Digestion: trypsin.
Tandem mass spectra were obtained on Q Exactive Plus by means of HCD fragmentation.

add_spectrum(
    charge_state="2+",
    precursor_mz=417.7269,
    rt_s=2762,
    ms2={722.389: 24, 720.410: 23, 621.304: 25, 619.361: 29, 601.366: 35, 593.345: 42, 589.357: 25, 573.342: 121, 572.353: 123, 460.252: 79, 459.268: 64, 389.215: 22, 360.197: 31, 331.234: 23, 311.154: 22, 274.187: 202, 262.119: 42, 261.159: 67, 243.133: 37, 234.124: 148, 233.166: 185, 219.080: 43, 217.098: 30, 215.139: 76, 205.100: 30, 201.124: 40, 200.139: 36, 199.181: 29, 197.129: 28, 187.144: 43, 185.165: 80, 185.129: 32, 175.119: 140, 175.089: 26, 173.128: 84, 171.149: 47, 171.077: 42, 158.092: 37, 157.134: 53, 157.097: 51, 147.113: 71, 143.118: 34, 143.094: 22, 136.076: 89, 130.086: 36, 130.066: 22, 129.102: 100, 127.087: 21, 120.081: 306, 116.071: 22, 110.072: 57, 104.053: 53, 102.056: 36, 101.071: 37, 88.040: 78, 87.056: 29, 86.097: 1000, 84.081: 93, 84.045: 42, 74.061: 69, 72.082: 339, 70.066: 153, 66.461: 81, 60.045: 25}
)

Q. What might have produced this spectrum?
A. NFIADVR
Confidence: 99%

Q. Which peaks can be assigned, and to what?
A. Imm-V 72.08, Imm-L/I 86.10, a1 87.06, Imm-D 88.04, Imm-F 120.08, int. IA-CO 157.13, y1-NH3 158.09, y1 175.12, int. IA 185.13, int. FI-CO 233.17, a2 234.12, int. FI 261.16, b2 262.12, y2 274.19, y3 389.22, y4 460.25, y5 573.34, y6 720.41

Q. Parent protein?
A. Alpha adaptin (GL50803_0017304, A8BAR6, Giardia intestinalis), residues 9 to 15.

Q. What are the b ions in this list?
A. b2.

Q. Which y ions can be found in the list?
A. y1, y2, y3, y4, y5 and y6.

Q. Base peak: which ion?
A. m/z 86.097 is assigned as Imm-L/I, that is, the immonium ion of leucine or isoleucine.